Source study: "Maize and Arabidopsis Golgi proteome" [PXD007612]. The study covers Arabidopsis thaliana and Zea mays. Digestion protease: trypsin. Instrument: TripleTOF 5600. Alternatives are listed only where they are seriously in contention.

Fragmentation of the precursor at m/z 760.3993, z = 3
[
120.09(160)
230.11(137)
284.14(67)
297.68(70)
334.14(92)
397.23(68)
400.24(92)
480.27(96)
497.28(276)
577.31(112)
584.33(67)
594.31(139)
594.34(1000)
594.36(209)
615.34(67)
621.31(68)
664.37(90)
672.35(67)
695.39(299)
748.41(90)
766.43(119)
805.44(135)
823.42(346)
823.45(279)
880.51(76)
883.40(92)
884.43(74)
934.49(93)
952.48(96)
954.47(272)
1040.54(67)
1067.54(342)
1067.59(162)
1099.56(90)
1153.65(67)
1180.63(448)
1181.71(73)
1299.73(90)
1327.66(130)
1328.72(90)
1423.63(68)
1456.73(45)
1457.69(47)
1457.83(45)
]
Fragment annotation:
y3 400.24
y4 497.28
y5 594.34
y5++ 297.68
y6 695.39
y7 766.43
y8 823.45
y9 952.48
y10 1099.56
b3 230.11
b9 883.40
b10 954.47
b11 1067.54
b12 1180.63
b13 1327.66
b13++ 664.37
b14 1456.73
y4-NH3 480.27
y5-NH3 577.31
y7-H2O 748.41
y8-H2O 805.44
y9-H2O 934.49
internal FEG 334.14
Plausible peptides:
1) SAAAVDRPDALLFEGATPPPQR - confident, 99%
Elemental formula: C100H159N29O32
Cleavages seen: 12 of 21
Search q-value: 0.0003
Residues the ladder does not order: S1-A3, A4-D9, P20-R22